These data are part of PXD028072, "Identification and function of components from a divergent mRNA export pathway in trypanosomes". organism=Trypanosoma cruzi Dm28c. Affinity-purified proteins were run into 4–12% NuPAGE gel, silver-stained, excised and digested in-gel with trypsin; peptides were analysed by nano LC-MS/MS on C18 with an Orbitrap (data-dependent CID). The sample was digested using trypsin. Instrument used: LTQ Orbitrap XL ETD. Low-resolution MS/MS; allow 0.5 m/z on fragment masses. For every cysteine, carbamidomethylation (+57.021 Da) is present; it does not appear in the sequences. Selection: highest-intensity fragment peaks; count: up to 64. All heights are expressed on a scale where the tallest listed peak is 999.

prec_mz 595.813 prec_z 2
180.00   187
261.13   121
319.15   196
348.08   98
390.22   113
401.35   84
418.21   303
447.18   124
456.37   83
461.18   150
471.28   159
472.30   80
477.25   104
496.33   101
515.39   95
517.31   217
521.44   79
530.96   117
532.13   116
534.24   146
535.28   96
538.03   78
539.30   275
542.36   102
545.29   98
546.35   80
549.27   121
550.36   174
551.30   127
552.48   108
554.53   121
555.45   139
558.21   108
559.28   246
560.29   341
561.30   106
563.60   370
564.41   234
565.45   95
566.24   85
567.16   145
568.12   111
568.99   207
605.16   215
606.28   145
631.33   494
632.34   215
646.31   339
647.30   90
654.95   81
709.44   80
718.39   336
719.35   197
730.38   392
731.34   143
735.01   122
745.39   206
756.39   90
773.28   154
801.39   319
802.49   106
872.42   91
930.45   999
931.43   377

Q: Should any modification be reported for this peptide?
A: Yes: oxidation on M2.

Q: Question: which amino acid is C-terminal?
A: Arginine, symbol R.

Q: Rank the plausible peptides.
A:
  IM(ox)EAVNVVGSR | 99%

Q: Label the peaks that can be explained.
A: y9 at 930.45; y6 at 631.33; y7 at 730.38; y9 isotope at 931.43; b5 at 560.29; y8 at 801.39; y4 at 418.21; y10++ at 539.30; y5 at 517.31; y6 isotope at 632.34; y3 at 319.15; b7 at 773.28; b4 at 461.18; y7 isotope at 731.34; b2 at 261.13; b3 at 390.22; b5 isotope at 561.30; y8 isotope at 802.49; b8 at 872.42; y8++ at 401.35

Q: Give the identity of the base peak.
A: The peak at m/z 930.45 is y9: the last 9 residues (EAVNVVGSR), charge 1+.

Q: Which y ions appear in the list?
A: y3, y4, y5, y6, y7, y8, y9 and y10.

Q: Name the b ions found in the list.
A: b2, b3, b4, b5, b7 and b8.

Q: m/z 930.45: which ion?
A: The peak at m/z 930.45 is y9: the last 9 residues (EAVNVVGSR), charge 1+.